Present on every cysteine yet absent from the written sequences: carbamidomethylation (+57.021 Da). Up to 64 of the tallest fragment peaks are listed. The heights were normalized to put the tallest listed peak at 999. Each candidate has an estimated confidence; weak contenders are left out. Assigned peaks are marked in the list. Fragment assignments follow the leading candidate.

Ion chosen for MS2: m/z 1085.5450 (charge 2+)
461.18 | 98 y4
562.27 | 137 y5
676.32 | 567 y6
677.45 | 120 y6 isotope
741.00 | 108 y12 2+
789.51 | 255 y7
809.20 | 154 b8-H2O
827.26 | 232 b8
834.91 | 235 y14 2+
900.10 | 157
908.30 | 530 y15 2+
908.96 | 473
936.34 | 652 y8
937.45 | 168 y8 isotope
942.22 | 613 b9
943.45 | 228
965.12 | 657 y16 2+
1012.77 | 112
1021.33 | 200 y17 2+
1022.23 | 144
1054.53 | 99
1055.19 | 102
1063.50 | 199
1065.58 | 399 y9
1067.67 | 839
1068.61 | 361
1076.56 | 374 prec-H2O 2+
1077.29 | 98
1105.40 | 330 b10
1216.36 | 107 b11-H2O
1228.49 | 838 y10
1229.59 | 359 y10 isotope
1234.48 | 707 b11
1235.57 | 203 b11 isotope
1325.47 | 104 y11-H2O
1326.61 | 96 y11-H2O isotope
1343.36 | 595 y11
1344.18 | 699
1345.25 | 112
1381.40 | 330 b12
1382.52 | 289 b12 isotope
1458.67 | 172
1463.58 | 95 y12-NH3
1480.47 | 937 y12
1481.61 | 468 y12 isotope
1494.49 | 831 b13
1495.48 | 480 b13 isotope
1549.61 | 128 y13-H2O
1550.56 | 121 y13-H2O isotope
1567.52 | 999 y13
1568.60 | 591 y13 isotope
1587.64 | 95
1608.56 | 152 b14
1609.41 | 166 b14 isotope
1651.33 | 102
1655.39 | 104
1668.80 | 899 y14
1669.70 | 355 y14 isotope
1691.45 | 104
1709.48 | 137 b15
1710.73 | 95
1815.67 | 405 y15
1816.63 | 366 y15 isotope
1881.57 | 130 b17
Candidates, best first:
- GALLFTSHDYEFINTTANR [90%]
Mods: none
Theoretical neutral mass: 2169.0491 Da
Error: +12.1 ppm
Matched intensity: 80%
From protein: ATPase subunit of ABC transporter with duplicated ATPase domains (C8U37_1239, A0A2T5IBQ4)
Position in protein: 488-506
Organism: Trichococcus patagoniensis

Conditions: Source organism: Trichococcus patagoniensis. Recorded for this sample: strain: DSM 18806T; material: cells; treatment: growth at 30 °C; extract: French press lysate, in-gel tryptic digest; fraction: gel slice b. The protein sample was treated with trypsin for digestion. Fragmentation was carried out by CID, with LTQ Orbitrap as the instrument. Fragments were measured at unit resolution, so match them within 0.5 m/z.